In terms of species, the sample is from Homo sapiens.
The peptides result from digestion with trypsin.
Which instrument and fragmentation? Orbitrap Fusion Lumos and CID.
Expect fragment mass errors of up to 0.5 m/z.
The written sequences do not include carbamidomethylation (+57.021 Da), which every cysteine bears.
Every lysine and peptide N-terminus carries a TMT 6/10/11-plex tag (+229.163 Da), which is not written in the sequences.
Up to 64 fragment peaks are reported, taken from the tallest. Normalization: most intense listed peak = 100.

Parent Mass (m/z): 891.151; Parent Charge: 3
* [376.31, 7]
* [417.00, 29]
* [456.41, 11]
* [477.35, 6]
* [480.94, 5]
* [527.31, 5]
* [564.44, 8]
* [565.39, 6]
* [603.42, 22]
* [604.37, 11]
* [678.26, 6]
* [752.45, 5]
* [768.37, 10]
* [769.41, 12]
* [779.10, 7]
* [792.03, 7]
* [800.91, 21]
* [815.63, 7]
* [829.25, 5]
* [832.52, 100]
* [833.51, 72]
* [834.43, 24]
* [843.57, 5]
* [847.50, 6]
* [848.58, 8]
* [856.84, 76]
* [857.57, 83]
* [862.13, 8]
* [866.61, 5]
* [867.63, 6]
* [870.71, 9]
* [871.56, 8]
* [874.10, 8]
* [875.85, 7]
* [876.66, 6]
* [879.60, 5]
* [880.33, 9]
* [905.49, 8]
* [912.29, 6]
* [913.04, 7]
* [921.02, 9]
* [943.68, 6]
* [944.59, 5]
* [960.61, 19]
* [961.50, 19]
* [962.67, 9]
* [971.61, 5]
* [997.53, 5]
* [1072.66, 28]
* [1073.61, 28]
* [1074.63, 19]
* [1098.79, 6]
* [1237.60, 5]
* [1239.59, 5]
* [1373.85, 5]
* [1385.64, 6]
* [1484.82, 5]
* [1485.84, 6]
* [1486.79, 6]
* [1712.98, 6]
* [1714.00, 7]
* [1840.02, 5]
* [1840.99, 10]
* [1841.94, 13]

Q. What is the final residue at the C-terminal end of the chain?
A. Lysine (K)

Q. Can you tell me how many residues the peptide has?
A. Length: 20 residues.

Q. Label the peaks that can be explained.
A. 376.31 [y(1)], 477.35 [y(2)], 564.44 [y(3)], 832.52 [y(6)], 417.00 [y(6)²⁺], 960.61 [y(7)], 480.94 [y(7)²⁺], 1073.61 [y(8)], 800.91 [y(13)²⁺], 456.41 [b(2)], 603.42 [b(3)], 943.68 [b(6)], 1072.66 [b(7)], 1484.82 [b(11)], 856.84 [b(13)²⁺], 1840.02 [b(14)], 997.53 [b(16)²⁺], 1485.84 [y(12)-NH3], 847.50 [b(13)-H2O²⁺], 604.37 [b(3) 13C], 1074.63 [y(8) 13C], 1486.79 [y(12)-NH3 13C]

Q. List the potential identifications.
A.
  IIFPQDEPSDLNLQPGNSTK, probability 99%

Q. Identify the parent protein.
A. Transient receptor potential cation channel subfamily M member 7 (TRPM7, Q96QT4), residues 1834 to 1853.

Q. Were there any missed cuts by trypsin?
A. Zero missed sites.

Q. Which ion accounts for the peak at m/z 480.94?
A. m/z: 480.94 | Ion: y(7)²⁺ | Description: the last 7 residues (QPGNSTK), charge 2+

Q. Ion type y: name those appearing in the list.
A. y1, y2, y3, y6, y7, y8 and y13.